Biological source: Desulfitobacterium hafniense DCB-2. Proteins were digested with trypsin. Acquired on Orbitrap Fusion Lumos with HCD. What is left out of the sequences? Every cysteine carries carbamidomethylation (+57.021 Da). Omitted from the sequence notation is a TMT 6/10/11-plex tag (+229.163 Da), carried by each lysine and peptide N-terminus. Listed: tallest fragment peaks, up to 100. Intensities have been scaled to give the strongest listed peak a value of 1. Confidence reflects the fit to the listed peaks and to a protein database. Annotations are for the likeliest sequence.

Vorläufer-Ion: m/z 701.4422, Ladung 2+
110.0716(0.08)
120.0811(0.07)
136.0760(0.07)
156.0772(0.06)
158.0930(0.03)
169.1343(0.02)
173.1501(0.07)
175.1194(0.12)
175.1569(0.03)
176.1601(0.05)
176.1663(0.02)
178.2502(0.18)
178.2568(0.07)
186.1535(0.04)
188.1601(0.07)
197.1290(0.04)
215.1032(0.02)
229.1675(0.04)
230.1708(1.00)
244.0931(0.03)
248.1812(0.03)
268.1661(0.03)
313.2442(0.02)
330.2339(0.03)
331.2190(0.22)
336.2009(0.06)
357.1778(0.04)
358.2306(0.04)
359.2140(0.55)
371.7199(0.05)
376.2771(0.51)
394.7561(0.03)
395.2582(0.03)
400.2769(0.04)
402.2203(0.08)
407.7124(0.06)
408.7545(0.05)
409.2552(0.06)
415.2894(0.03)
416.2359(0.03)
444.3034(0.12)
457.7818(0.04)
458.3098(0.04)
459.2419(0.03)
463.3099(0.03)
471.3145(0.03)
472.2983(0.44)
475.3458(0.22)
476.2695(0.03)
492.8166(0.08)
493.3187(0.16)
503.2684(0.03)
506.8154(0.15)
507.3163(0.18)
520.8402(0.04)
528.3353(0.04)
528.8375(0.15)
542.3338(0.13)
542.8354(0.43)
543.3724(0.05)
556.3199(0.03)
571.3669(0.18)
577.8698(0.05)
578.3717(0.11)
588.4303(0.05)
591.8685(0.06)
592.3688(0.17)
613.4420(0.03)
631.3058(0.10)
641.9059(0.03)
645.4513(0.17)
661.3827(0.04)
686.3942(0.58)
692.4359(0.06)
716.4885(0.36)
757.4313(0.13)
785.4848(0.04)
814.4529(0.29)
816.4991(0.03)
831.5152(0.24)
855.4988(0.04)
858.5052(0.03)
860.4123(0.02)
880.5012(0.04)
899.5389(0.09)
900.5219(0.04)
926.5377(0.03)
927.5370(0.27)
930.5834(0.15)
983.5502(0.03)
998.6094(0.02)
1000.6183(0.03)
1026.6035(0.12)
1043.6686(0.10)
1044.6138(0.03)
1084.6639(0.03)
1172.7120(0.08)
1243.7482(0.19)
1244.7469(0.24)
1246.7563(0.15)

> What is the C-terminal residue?
K (lysine).

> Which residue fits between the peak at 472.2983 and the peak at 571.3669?
The gap amounts to 99.0686; the matching residue is valine (V) at residue mass 99.0684.

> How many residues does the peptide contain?
9 residues long.

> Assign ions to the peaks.
215.1032 VD internal, 230.1708 cleaved tag, 244.0931 DAG internal, 331.2190 a1, 357.1778 DAGL internal, 359.2140 b1, 376.2771 y1, 444.3034 a2, 472.2983 b2, 475.3458 y2, 543.3724 a3, 571.3669 b3, 588.4303 y3, 645.4513 y4, 686.3942 b4, 692.4359 prec-H2O 2+, 716.4885 y5, 757.4313 b5, 814.4529 b6, 831.5152 y6, 899.5389 a7, 927.5370 b7, 930.5834 y7, 998.6094 a8, 1026.6035 b8, 1043.6686 y8

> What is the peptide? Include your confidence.
1) ELVDAGLVK (0.99)

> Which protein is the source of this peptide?
Transcriptional regulator, ArsR family (Dhaf_1200, B8G143), residues 60 to 68.

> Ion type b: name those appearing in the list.
b1, b2, b3, b4, b5, b6, b7 and b8.

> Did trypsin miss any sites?
None present.

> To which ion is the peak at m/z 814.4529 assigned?
m/z: 814.4529 | Ion: b6 | Description: the first 6 residues (ELVDAG), charge 1+